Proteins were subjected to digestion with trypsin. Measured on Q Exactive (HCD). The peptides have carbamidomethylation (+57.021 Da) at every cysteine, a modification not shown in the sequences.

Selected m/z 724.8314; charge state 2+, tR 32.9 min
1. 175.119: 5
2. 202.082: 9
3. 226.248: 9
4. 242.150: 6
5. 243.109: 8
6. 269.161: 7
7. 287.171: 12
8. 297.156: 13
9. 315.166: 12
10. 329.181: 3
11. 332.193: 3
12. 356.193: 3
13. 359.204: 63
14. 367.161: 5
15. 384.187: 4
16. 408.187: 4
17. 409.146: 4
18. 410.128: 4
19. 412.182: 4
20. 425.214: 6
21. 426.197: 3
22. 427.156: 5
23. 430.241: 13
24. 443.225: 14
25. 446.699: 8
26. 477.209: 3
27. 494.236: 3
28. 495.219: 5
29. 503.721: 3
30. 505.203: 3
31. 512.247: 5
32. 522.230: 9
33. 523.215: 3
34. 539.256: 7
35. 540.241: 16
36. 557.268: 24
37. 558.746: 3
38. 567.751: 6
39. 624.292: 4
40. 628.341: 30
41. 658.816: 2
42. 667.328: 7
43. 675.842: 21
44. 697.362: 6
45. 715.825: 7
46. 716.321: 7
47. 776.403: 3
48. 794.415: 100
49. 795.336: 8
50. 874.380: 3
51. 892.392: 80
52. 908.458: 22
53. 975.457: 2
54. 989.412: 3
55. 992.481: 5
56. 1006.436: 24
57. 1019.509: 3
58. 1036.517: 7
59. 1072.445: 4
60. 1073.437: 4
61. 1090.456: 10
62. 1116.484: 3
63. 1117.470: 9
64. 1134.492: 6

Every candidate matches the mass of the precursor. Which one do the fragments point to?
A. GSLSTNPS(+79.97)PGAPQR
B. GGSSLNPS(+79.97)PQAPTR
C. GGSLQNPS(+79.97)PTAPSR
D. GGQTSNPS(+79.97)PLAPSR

Choose C, GGSLQNPS(+79.97)PTAPSR. Matched ions (b and y): 1 for A, 3 for B, 17 for C and 5 for D.

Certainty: 99%
Peaks accounted for: 175.119 y1; 202.082 b3; 242.150 int. LQ; 243.109 int. QN; 287.171 a4; 297.156 b4-H2O; 315.166 b4; 329.181 int. SLQ; 356.193 int. LQN; 359.204 y3; 425.214 b5-H2O; 426.197 b5-NH3; 430.241 y4; 443.225 b5; 446.699 y8²⁺; 503.721 y9²⁺; 539.256 b6-H2O; 540.241 b6-NH3; 557.268 b6; 558.746 y10-H2O²⁺; 567.751 y10²⁺; 624.292 y11²⁺; 628.341 y6; 675.842 prec-H3PO4²⁺; 697.362 y7-H3PO4; 715.825 prec-H2O²⁺; 716.321 prec-NH3²⁺; 794.415 y8-H3PO4; 795.336 y7; 874.380 y8-H2O; 892.392 y8; 908.458 y9-H3PO4; 989.412 y9-NH3; 992.481 b11-H3PO4; 1006.436 y9; 1036.517 y10-H3PO4; 1072.445 b11-H2O; 1073.437 b11-NH3; 1090.456 b11; 1116.484 y10-H2O; 1117.470 y10-NH3; 1134.492 y10